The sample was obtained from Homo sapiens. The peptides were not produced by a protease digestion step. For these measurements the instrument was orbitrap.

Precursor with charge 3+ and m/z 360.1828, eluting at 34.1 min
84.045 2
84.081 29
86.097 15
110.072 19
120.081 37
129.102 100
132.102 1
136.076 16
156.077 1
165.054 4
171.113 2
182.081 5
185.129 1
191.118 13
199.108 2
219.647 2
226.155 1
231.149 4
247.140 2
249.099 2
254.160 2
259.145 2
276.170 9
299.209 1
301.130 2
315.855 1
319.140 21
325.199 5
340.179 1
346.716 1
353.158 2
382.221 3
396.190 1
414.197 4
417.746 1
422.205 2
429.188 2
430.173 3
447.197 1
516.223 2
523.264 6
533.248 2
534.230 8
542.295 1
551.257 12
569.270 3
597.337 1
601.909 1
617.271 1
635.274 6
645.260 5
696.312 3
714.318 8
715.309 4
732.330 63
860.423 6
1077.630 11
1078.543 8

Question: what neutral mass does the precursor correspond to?
The calculation (m/z − 1.00728) × 3 returns 1077.527 Da.

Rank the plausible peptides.
AFKPTSQHY
Confidence in the match: 0.99

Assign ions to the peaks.
84.045 Imm-Q-NH3, 84.081 Imm-K-NH3, 110.072 Imm-H, 120.081 Imm-F, 136.076 Imm-Y, 171.113 internal PT-CO, 182.081 y1, 191.118 a2, 199.108 internal PT, 226.155 internal KP, 276.170 internal FK, 301.130 y2-H2O, 319.140 y2, 353.158 internal SQH, 414.197 internal PTSQ, 422.205 y7-NH3 2+, 429.188 y3-H2O, 430.173 y3-NH3, 447.197 y3, 516.223 y4-H2O, 534.230 y4, 551.257 internal PTSQH, 617.271 y5-H2O, 635.274 y5, 714.318 y6-H2O, 715.309 y6-NH3, 732.330 y6, 860.423 y7

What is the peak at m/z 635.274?
The peak at m/z 635.274 is y5: the last 5 residues (TSQHY), charge 1+.

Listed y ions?
y1, y2, y3, y4, y5, y6 and y7.

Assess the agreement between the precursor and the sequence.
Calc. m/z 360.1821, error +2.1 ppm.

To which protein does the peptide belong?
Zinc finger protein 280D (ZNF280D, Q6N043), residues 85 to 93.